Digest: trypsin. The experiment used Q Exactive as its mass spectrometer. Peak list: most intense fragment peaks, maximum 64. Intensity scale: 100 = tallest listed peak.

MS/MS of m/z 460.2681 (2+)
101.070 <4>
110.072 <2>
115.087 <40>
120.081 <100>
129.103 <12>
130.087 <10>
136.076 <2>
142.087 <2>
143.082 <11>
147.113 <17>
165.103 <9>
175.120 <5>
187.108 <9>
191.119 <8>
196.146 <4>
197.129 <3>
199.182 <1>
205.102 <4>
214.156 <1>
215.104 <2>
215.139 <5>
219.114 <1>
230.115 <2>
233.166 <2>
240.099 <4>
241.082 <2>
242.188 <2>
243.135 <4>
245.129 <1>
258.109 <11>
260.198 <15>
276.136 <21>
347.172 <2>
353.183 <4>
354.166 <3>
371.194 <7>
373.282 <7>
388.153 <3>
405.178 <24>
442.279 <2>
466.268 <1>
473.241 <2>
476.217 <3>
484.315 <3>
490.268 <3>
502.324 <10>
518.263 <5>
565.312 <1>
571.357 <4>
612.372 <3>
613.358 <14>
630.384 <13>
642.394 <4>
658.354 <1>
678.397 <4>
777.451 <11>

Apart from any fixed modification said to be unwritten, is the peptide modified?
No.

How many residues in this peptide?
The peptide has 8 residues.

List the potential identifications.
  AAFQEILK: 0.99

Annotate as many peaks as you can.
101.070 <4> imm Q
110.072 <2> ?
115.087 <40> a(2)
120.081 <100> imm F
129.103 <12> y(1)-H2O
130.087 <10> y(1)-NH3
136.076 <2> ?
142.087 <2> ?
143.082 <11> b(2)
147.113 <17> y(1)
165.103 <9> ?
175.120 <5> ?
187.108 <9> ?
191.119 <8> AF-CO internal
196.146 <4> ?
197.129 <3> ?
199.182 <1> ?
205.102 <4> ?
214.156 <1> ?
215.104 <2> ?
215.139 <5> EI-CO internal
219.114 <1> AF internal
230.115 <2> QE-CO internal
233.166 <2> ?
240.099 <4> QE-H2O internal
241.082 <2> ?
242.188 <2> y(2)-H2O
243.135 <4> EI internal
245.129 <1> ?
258.109 <11> QE internal
260.198 <15> y(2)
276.136 <21> FQ internal
347.172 <2> AFQ internal
353.183 <4> QEI-H2O internal
354.166 <3> ?
371.194 <7> QEI internal
373.282 <7> y(3)
388.153 <3> ?
405.178 <24> FQE internal
442.279 <2> ?
466.268 <1> ?
473.241 <2> ?
476.217 <3> AFQE internal
484.315 <3> y(4)-H2O
490.268 <3> ?
502.324 <10> y(4)
518.263 <5> FQEI internal
565.312 <1> ?
571.357 <4> ?
612.372 <3> y(5)-H2O
613.358 <14> y(5)-NH3
630.384 <13> y(5)
642.394 <4> ?
658.354 <1> ?
678.397 <4> ?
777.451 <11> y(6)